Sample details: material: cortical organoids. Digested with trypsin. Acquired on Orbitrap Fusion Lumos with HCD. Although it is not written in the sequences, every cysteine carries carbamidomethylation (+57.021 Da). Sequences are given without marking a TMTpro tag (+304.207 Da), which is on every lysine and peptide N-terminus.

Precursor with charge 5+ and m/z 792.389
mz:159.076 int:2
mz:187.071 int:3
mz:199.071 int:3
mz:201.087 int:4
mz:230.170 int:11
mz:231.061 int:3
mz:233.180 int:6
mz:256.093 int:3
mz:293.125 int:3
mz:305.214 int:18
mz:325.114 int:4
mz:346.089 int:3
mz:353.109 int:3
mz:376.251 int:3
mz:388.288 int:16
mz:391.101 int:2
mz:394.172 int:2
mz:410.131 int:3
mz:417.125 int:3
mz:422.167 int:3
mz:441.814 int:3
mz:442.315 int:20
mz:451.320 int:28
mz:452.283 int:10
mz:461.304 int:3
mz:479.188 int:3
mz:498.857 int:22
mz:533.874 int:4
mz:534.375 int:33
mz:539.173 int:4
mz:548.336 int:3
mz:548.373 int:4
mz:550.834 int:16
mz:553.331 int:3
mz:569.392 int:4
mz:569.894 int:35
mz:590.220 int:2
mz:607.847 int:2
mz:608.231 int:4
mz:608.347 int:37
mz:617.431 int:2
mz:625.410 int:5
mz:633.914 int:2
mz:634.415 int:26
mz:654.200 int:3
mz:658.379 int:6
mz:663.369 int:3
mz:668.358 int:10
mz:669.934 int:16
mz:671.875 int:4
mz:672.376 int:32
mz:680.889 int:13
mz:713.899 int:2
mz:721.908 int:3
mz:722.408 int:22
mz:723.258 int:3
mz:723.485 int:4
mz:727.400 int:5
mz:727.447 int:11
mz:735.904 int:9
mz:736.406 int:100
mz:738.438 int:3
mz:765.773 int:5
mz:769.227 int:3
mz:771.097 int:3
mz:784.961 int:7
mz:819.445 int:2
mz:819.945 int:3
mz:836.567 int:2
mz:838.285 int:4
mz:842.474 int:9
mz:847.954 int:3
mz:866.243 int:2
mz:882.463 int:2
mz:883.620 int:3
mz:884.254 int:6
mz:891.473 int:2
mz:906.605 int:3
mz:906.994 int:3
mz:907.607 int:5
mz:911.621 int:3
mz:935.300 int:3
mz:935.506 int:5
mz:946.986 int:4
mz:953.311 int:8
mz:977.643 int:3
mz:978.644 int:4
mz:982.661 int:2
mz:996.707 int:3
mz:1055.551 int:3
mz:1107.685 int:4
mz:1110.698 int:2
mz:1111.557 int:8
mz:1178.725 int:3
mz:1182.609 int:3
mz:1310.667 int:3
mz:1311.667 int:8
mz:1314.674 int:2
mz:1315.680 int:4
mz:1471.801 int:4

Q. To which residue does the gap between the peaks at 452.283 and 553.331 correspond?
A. Difference 101.048, in line with threonine (T) (residue mass 101.048).

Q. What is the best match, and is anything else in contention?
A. FTDKDQQPS[Phospho]GS[Phospho]EGEDDDAEAALKK (high, 99%)

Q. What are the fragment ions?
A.
451.320 y1 +K
883.620 y2 +K
442.315 y2^2
996.707 y3 +L
498.857 y3^2
534.375 y4^2 +A
569.894 y5^2 +A
634.415 y6^2 +E
669.934 y7^2 +A
727.447 y8^2 +D
784.961 y9^2 +D
842.474 y10^2 +D
906.994 y11^2 +E
935.506 y12^2 +G
452.283 b1 +F
553.331 b2 +T
668.358 b3 +D
550.834 b4^2 +K
608.347 b5^2 +D
672.376 b6^2 +Q
1471.801 b7 +Q
736.406 b7^2
625.410 y6-H2O^2
663.369 b6-H2O^2
727.400 b7-H2O^2
819.445 b9-H3PO4^2
847.954 b10-H3PO4^2
159.076 internal-EG-CO
187.071 internal-EG
201.087 internal-AE
231.061 internal-DD
346.089 internal-DDD
417.125 internal-GEDD
548.336 internal-DK
617.431 internal-ALK
305.214 intact tag
819.945 b9-H3PO4^2 13C

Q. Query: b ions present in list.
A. b1, b2, b3, b4, b5, b6 and b7.